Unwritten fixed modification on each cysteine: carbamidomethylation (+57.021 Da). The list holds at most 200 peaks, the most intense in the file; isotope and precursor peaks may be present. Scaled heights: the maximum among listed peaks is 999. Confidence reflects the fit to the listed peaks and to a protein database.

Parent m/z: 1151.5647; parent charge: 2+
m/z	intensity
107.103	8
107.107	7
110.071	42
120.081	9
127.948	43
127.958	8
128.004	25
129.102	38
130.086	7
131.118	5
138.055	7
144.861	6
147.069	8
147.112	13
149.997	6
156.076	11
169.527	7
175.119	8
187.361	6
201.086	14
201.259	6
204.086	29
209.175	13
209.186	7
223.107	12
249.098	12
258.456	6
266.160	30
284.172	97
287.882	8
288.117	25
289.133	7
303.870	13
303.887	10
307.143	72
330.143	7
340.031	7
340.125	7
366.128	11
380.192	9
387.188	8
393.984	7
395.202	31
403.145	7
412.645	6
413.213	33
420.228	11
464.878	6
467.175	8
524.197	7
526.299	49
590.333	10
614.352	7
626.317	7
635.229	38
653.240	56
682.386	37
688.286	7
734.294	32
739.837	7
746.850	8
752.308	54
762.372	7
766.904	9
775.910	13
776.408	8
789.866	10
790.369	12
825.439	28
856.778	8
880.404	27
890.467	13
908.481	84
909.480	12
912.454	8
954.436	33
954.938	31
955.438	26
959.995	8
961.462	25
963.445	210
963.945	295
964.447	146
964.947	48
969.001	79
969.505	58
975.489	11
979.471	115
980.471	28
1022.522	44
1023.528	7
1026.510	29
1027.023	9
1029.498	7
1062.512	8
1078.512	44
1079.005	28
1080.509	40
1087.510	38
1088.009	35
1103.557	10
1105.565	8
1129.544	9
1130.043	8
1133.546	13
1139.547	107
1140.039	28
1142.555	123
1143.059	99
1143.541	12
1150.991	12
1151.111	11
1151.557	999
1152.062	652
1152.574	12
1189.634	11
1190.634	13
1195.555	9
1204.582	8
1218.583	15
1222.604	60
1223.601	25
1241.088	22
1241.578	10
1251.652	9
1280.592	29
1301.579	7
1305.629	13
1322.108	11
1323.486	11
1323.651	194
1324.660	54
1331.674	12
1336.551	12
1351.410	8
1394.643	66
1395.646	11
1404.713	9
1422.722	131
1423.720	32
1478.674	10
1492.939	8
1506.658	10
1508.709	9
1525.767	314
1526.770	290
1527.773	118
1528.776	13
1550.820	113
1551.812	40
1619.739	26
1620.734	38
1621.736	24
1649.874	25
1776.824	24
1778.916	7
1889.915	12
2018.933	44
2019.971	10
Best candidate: SYDTGEVKVTAENPEGVIEHK
Confidence in the match: 0.99
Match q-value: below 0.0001; Source protein: Titin (TTN, Q8WZ42); Protein positions: 1904-1924; Taxon: Homo sapiens; Order taken from the database: S1-Y2, A11-E12, P14-E15, G16-V17
Peak labels: [(147.112, "y1 +K"), (284.172, "y2 +H"), (413.213, "y3 +E"), (526.299, "y4 +I"), (682.386, "y6 +GV"), (908.481, "y8 +PE"), (1022.522, "y9 +N"), (1222.604, "y11 +AE"), (1323.651, "y12 +T"), (1422.722, "y13 +V"), (1550.820, "y14 +K"), (775.910, "y14++"), (1649.874, "y15 +V"), (825.439, "y15++"), (1778.916, "y16 +E"), (969.001, "y18++ +TG"), (1026.510, "y19++ +D"), (366.128, "b3 +SYD"), (467.175, "b4 +T"), (524.197, "b5 +G"), (653.240, "b6 +E"), (752.308, "b7 +V"), (880.404, "b8 +K"), (979.471, "b9 +V"), (1080.509, "b10 +T"), (1280.592, "b12 +AE"), (1394.643, "b13 +N"), (1620.734, "b15 +PE"), (1776.824, "b17 +GV"), (1889.915, "b18 +I"), (2018.933, "b19 +E"), (1078.512, "b20++ +H"), (129.102, "y1-H2O"), (130.086, "y1-NH3"), (266.160, "y2-H2O"), (395.202, "y3-H2O"), (890.467, "y8-H2O"), (1204.582, "y11-H2O"), (1305.629, "y12-H2O"), (1404.713, "y13-H2O"), (766.904, "y14-H2O++"), (959.995, "y18-H2O++"), (635.229, "b6-H2O"), (734.294, "b7-H2O"), (961.462, "b9-H2O"), (1062.512, "b10-H2O"), (1133.546, "b11-H2O"), (223.107, "a2"), (1142.555, "precursor-H2O++"), (1151.557, "precursor++"), (201.086, "int(AE)"), (288.117, "int(TGE)"), (380.192, "int(IEH)"), (387.188, "int(TGEV)"), (403.145, "int(DTGE)"), (110.071, "H immonium"), (776.408, "y14++ iso1"), (909.480, "y8 iso1"), (969.505, "y18++ iso1"), (980.471, "b9 iso1"), (1023.528, "y9 iso1"), (1079.005, "b20++ iso1"), (1143.059, "precursor-H2O++ iso1"), (1152.062, "precursor++ iso1"), (1152.574, "precursor++ iso2"), (1223.601, "y11 iso1"), (1324.660, "y12 iso1"), (1395.646, "b13 iso1"), (1423.720, "y13 iso1"), (1551.812, "y14 iso1"), (1621.736, "b15 iso1")]

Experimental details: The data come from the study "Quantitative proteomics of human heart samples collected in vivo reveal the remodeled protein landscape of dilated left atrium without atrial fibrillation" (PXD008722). Sampled organism(s): Homo sapiens. Digest: trypsin. How were the spectra acquired? On Q Exactive, using HCD.